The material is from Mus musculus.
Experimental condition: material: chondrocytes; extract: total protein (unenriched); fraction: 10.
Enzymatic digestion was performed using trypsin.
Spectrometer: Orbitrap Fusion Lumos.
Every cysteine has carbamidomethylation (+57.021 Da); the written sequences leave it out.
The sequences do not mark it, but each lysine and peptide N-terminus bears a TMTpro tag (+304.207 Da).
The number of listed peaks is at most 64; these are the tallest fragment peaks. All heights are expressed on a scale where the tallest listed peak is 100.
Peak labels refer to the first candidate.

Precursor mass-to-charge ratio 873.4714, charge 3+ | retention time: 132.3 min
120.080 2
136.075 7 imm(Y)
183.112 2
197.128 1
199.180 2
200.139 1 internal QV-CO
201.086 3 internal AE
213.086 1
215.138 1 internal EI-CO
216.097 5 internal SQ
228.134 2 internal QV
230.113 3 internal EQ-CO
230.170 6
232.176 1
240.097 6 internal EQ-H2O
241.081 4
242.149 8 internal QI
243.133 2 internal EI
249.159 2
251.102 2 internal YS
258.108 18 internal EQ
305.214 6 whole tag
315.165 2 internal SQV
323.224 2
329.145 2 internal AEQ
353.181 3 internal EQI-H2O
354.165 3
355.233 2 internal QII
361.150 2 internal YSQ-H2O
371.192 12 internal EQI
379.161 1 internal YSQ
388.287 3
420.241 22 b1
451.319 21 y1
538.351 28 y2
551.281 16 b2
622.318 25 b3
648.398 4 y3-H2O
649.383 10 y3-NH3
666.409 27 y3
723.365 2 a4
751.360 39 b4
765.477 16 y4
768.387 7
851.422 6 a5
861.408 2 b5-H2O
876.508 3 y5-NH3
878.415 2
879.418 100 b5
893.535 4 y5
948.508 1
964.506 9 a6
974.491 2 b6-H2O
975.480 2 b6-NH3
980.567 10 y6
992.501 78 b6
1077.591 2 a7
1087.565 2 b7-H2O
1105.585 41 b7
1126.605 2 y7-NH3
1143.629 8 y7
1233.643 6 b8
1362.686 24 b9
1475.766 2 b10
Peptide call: N[Deamidated]MAEQIIQEIYSQVQSK (high)
PTMs: deamidation on N1 | Theoretical neutral mass: 2617.3918 Da | Precursor mass error: +0.2 ppm | Share of listed intensity explained: 94% | Backbone bonds with an ion: 16 of 16 | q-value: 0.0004 | Measured neutral mass: 2617.392 Da | Stretches of unproven order: none